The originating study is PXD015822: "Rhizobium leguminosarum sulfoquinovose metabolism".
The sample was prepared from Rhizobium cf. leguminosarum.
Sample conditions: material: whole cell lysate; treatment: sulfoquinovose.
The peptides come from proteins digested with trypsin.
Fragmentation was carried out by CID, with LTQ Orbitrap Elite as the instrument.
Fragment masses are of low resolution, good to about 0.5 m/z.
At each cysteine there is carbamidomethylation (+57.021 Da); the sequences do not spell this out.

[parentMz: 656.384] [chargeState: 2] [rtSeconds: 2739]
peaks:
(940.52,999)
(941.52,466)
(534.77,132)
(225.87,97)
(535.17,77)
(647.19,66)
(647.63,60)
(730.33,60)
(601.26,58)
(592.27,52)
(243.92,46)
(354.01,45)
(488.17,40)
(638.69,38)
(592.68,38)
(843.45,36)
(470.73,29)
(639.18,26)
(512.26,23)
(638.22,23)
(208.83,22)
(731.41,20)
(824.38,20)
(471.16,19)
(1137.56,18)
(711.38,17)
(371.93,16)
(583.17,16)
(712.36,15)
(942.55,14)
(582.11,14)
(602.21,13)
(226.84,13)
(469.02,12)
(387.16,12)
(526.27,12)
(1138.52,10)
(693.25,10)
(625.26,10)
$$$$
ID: GADKPIELTIVR, probability 99%
Modifications: none
Elemental formula: C58H102N16O18
Monoisotopic mass: 1310.7558 Da
Cleavages seen: 9 of 11
Fragment annotation:
ion	m/z
b3-H2O	225.87
b3	243.92
b4-H2O	354.01
y3	387.16
y8++	470.73
y4	488.17
y9++	534.77
y10++	592.27
y5	601.26
y5 isotope	602.21
p-H2O++	647.19
b7-H2O	693.25
y6	730.33
y6 isotope	731.41
b8	824.38
y7	843.45
y8	940.52
y8 isotope	941.52
b11	1137.56
b11 isotope	1138.52